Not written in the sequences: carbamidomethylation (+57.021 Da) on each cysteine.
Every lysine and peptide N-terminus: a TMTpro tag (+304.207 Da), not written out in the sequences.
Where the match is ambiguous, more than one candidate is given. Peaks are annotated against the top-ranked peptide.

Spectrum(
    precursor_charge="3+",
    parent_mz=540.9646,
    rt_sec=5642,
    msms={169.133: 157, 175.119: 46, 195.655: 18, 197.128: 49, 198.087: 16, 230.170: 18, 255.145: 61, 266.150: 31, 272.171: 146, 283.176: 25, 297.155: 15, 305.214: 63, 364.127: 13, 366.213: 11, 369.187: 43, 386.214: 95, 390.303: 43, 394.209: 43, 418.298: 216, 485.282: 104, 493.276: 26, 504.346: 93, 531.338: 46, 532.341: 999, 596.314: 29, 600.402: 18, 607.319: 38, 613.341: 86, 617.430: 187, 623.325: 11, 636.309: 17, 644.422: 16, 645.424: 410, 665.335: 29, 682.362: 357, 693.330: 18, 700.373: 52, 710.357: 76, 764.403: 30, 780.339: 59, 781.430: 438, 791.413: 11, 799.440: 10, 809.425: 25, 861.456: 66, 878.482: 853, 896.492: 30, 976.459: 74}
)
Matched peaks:
- 175.119: y1
- 272.171: y2
- 386.214: y3
- 485.282: y4
- 613.341: y5
- 780.339: y6
- 976.459: y8
- 418.298: b1
- 532.341: b2
- 645.424: b3
- 255.145: y2-NH3
- 369.187: y3-NH3
- 596.314: y5-NH3
- 682.362: y6-H3PO4
- 781.430: y7-H3PO4
- 878.482: y8-H3PO4
- 390.303: a1
- 504.346: a2
- 617.430: a3
- 169.133: PV-CO internal
- 197.128: PV internal
- 364.127: PVS[+79.9663] internal
- 305.214: cleaved tag
Sequence: LNIPVS[+79.9663]QVNPR
Reliability: confident
Molecular formula: C62[13C]7H119N18[15N]2O22P; Explained intensity: 87%; Measured neutral mass: 1619.872 Da; Order taken from the database: P4-V5

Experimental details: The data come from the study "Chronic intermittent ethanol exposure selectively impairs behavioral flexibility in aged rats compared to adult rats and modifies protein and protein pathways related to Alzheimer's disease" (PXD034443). Sampled organism(s): Rattus norvegicus. Sample details: material: hippocampus; time: young adult (8 weeks old at start); extract: phosphopeptide enrichment; tmt mix: ethanol gavage and water gavage rats; fraction: 10. Proteins were subjected to digestion with trypsin. Recorded on Q Exactive HF.